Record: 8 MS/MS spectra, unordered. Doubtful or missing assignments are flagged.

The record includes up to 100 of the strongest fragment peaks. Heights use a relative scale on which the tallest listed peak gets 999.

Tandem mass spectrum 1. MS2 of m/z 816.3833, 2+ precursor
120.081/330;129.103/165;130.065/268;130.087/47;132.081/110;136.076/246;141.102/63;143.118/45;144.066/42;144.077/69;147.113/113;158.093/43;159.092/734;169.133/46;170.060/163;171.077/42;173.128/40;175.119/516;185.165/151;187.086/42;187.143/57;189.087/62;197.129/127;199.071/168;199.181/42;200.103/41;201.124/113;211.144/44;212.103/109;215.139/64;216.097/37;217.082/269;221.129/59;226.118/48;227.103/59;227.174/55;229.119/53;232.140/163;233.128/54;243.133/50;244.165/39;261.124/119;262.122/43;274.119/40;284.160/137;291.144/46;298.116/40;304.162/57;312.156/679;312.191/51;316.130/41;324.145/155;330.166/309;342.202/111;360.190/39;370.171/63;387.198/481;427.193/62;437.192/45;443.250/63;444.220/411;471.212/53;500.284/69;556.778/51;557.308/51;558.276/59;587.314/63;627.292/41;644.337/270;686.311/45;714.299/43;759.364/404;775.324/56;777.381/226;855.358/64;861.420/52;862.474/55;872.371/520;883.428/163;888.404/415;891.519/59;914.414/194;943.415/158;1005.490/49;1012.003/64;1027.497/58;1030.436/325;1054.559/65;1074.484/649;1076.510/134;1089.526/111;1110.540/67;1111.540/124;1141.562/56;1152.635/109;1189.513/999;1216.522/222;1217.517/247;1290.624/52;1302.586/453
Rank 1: DTILDWEDSLPD[+57.0215]R
ID confidence: 0.50
Other contenders: DTILDWED[+57.0215]SLPDR, probability 0.20
Ions assigned, assuming the first: y1 = 175.119, y3 = 444.220, y4 = 557.308, y5 = 644.337, y6 = 759.364, y7 = 888.404, y8 = 1074.484, y9 = 1189.513, y10 = 1302.586, b2 = 217.082, b3 = 330.166, b4 = 443.250, b5 = 558.276, y1-NH3 = 158.093, y3-NH3 = 427.193, b2-H2O = 199.071, b3-H2O = 312.156, a2 = 189.087, int(SL-CO) = 173.128, int(TI-CO) = 187.143, int(TI-H2O) = 197.129, int(IL-CO) = 199.181, int(SL) = 201.124, int(LP) = 211.144, int(TI) = 215.139, int(IL) = 227.174, int(LD) = 229.119, int(WE-H2O) = 298.116, int(WE) = 316.130, int(ILD) = 342.202, immonium W = 159.092

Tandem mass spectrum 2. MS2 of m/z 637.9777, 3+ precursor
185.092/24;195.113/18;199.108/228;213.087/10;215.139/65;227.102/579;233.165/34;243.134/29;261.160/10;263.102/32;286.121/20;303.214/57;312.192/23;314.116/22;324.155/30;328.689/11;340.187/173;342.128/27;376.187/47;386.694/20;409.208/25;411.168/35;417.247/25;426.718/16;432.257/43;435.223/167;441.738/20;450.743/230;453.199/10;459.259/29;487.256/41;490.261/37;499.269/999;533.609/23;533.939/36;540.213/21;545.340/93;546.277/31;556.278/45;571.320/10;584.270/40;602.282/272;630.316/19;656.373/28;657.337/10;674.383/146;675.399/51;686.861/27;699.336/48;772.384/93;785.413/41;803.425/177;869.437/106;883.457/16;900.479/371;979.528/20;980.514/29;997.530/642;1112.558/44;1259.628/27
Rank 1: C[+39.9949]GLPEIFDPPEELERK
ID confidence: 0.70
Other contenders: -
Ions assigned: y2 = 303.214, y3 = 432.257, y4 = 545.340, y5 = 674.383, y6 = 803.425, y7 = 900.479, y7 2+ = 450.743, y8 = 997.530, y8 2+ = 499.269, y9 = 1112.558, y10 = 1259.628, y10 2+ = 630.316, y11 2+ = 686.861, y13 3+ = 533.609, b3 = 314.116, b4 = 411.168, b5 = 540.213, y5-H2O = 656.373, y5-H2O 2+ = 328.689, y6-H2O = 785.413, y7-NH3 = 883.457, y7-H2O 2+ = 441.738, y8-H2O = 979.528, y8-NH3 = 980.514, y8-H2O 2+ = 490.261, a3 = 286.121, int(DP-CO) = 185.092, int(PP) = 195.113, int(PE-CO) = 199.108, int(DP) = 213.087, int(EI-CO) = 215.139, int(PE) = 227.102, int(IF-CO) = 233.165, int(EI) = 243.134, int(IF) = 261.160, int(FD) = 263.102, int(PPE) = 324.155, int(LPE) = 340.187, int(IFD) = 376.187, int(PPEE) = 453.199, int(PEIF) = 487.256, int(PEIFD) = 602.282, int(PEIFDP) = 699.336, y13 3+ 13C = 533.939

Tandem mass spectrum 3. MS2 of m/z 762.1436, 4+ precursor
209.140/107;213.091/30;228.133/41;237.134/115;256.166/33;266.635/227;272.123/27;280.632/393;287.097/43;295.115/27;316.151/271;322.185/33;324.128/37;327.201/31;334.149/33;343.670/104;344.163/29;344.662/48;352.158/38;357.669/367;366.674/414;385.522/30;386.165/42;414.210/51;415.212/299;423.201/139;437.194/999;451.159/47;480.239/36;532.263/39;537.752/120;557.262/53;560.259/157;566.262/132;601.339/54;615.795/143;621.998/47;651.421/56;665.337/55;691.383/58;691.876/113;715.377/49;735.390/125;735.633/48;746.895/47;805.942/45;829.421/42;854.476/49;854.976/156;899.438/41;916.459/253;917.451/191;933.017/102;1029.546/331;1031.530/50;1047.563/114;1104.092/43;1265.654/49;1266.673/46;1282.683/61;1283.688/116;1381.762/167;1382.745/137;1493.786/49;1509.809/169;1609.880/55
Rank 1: unassigned

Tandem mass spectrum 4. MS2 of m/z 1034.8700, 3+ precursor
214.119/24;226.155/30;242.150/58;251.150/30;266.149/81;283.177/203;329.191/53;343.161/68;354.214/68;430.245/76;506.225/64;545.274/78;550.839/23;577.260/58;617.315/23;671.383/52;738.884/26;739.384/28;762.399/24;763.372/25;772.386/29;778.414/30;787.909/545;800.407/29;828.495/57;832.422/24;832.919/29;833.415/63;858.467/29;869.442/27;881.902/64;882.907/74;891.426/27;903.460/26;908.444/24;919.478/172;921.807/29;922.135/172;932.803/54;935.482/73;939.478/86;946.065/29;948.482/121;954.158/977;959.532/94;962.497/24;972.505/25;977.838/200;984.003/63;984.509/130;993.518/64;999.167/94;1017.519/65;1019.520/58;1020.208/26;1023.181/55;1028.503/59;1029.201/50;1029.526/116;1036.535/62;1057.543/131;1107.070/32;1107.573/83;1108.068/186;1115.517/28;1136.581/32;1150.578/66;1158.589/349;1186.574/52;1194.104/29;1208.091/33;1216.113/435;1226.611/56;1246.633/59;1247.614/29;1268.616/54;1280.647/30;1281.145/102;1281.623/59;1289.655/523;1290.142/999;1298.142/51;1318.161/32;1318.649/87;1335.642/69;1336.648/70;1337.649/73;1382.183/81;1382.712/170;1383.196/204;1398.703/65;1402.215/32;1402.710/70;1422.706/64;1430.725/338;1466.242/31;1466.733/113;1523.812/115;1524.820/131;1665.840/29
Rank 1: GLAPK[+58.0055]FDTTFESARPTQTHMALVQLER
ID confidence: 0.40
Other contenders: -
Ions assigned: y7 = 828.495, y8 = 959.532, y13 = 1523.812, y13 2+ = 762.399, y16 2+ = 919.478, y17 2+ = 984.003, y18 2+ = 1057.543, y19 2+ = 1108.068, y20 2+ = 1158.589, y21 2+ = 1216.113, y22 2+ = 1289.655, y23 2+ = 1382.712, y25 2+ = 1466.733, b3 = 242.150, b10 = 1136.581, y22-H2O 2+ = 1280.647, y22-NH3 2+ = 1281.145, y24-NH3 2+ = 1422.706, b11-H2O = 1247.614, p-NH3 3+ = 1029.201, y17 2+ 13C = 984.509, y13 13C = 1524.820

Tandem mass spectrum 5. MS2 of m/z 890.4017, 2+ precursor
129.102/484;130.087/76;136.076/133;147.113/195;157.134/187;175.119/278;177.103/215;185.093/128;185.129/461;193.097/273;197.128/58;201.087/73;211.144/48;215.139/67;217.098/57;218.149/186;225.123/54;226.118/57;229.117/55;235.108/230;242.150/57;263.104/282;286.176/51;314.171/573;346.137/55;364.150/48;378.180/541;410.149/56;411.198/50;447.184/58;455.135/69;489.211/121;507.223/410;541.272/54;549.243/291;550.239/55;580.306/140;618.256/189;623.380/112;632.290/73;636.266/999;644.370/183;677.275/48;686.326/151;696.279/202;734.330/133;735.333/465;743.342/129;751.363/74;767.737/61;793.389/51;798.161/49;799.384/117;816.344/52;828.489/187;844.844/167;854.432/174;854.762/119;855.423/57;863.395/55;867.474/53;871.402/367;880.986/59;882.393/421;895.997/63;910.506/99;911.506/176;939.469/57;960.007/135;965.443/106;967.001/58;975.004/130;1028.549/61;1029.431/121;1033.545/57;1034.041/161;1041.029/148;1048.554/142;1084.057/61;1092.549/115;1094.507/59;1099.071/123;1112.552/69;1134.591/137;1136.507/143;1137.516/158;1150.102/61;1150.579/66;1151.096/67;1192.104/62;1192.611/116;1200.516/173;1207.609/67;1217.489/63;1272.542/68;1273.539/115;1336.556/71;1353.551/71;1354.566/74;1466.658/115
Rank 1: LAELH[+15.9949]GNM[+15.9949]FVEEC[+57.0215]AK
ID confidence: 0.90
Other contenders: -
PTMs: oxidation on H5, oxidation on M8 and carbamidomethylation on C13 | Explained intensity: 45% | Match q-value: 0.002 | Protein match: NAD-dependent protein deacylase sirtuin-6 (SIRT6, Q8N6T7) | Taxon: Homo sapiens
Ions assigned: y1 = 147.113, y2 = 218.149, y3 = 378.180, y4 = 507.223, y5 = 636.266, y6 = 735.333, y7 = 882.393, y8 = 1029.431, y10 = 1200.516, y11 = 1353.551, y11 2+ = 677.275, y12 = 1466.658, b2 = 185.129, b3 = 314.171, b5 = 580.306, b7 = 751.363, y1-H2O = 129.102, y1-NH3 = 130.087, y4-H2O = 489.211, y5-H2O = 618.256, y8-CH4SO = 965.443, y10-CH4SO = 1136.507, a2 = 157.134, a3 = 286.176, y10-CH4SO 13C = 1137.516, y11 13C = 1354.566

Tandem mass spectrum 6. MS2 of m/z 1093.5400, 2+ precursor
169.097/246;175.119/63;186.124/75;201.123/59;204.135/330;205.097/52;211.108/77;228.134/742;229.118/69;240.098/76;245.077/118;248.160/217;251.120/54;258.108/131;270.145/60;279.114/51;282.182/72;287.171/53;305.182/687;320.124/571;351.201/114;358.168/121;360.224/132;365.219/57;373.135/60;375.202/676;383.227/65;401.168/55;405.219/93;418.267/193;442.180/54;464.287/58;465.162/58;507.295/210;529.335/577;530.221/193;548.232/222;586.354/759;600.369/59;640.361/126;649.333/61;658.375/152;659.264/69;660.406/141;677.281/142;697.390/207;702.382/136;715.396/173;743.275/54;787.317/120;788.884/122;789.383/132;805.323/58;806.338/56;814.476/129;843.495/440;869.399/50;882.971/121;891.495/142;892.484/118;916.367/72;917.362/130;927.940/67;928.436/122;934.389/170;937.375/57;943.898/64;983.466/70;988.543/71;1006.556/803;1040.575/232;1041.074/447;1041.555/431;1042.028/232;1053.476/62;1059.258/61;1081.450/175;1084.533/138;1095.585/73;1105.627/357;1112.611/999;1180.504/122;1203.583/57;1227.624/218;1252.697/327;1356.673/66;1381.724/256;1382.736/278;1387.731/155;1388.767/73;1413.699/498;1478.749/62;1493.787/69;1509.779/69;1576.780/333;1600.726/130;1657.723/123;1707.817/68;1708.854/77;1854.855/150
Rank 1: unknown

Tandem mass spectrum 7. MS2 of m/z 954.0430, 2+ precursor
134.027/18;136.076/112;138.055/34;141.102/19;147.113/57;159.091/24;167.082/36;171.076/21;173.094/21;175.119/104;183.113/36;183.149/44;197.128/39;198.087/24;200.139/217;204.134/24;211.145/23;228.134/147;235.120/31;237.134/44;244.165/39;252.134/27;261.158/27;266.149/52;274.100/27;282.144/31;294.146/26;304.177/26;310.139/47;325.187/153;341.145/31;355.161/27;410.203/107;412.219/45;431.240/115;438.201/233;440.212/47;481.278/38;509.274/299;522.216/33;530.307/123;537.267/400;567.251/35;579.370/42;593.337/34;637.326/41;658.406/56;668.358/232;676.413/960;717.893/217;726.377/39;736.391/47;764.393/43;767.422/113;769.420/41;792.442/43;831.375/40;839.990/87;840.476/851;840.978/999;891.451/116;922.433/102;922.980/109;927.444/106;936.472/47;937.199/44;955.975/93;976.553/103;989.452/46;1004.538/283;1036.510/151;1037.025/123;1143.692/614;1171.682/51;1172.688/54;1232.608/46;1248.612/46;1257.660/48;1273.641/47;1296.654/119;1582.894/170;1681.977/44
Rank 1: NLPPS[+27.9949]GAVPVTGIPPHVVK
ID confidence: 0.20
Other contenders: NLPPSGAVPVT[+27.9949]GIPPHVVK, probability 0.10
Ions assigned, assuming the first: y1 = 147.113, y6 = 676.413, y11 = 1143.692, y16 = 1582.894, y17 2+ = 840.476, b2 = 228.134, b3 = 325.187, b5 = 537.267, b8 = 764.393, a2 = 200.139, a5 = 509.274, int(PPS[+27.9949]) = 310.139, int(PS[+27.9949]GA) = 341.145, int(PPHV) = 431.240, int(PPS[+27.9949]GA) = 438.201, int(PS[+27.9949]GAV) = 440.212, int(PPHVV) = 530.307, y17 2+ 13C = 840.978

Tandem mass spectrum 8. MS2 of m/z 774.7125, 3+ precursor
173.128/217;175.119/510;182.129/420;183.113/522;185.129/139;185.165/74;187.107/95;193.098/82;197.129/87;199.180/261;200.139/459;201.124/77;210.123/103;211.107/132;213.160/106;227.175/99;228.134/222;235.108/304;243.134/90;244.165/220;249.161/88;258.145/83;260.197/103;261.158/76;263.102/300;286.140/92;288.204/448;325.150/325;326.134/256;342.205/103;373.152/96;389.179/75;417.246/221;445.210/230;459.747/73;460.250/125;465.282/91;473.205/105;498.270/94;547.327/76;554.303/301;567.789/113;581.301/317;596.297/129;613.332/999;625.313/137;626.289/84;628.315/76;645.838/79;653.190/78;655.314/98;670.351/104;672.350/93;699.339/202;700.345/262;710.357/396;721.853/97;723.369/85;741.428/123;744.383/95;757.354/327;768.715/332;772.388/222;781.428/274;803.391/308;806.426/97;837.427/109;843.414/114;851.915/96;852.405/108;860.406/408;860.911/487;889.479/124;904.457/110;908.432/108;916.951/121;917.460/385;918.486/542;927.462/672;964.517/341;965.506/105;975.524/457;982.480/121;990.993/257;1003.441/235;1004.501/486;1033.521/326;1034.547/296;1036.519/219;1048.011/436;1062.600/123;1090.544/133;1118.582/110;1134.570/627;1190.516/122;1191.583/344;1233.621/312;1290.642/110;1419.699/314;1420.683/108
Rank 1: QVDFLNWEVTD[+57.0215]HNLHELR
ID confidence: 0.50
Other contenders: QVDFLNWE[+57.0215]VTDHNLHELR, probability 0.20; QVDFLNWEVTDH[+57.0215]NLHELR, probability 0.05
Ions assigned, assuming the first: y1 = 175.119, y2 = 288.204, y3 = 417.246, y4 = 554.303, y6 = 781.428, y7 = 918.486, y7 2+ = 459.747, y8 = 1090.544, y9 = 1191.583, y9 2+ = 596.297, y10 = 1290.642, y10 2+ = 645.838, y11 = 1419.699, y11 2+ = 710.357, y12 2+ = 803.391, y13 2+ = 860.406, y14 2+ = 916.951, y16 2+ = 1048.011, b2 = 228.134, y13-NH3 2+ = 851.915, y14-NH3 2+ = 908.432, b2-H2O = 210.123, b2-NH3 = 211.107, b3-H2O = 325.150, b3-NH3 = 326.134, b4-NH3 = 473.205, b6-H2O = 699.339, a2 = 200.139, p-H2O 3+ = 768.715, y13 2+ 13C = 860.911

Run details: The analysed material came from Homo sapiens. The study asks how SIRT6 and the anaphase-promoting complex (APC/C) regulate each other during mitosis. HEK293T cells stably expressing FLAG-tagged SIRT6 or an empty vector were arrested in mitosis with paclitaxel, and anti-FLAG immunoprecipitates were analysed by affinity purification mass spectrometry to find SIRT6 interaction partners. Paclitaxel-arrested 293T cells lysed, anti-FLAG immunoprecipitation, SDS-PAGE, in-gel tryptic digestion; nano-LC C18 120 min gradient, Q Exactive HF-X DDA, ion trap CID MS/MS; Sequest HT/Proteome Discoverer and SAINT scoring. Sample details: strain: HEK293T; material: cells; treatment: paclitaxel (mitotic arrest); time: mitosis; medium: DMEM with 10% fetal bovine serum; extract: anti-FLAG immunoprecipitation, in-gel digest. Digestion was done with trypsin. Fragmented by HCD.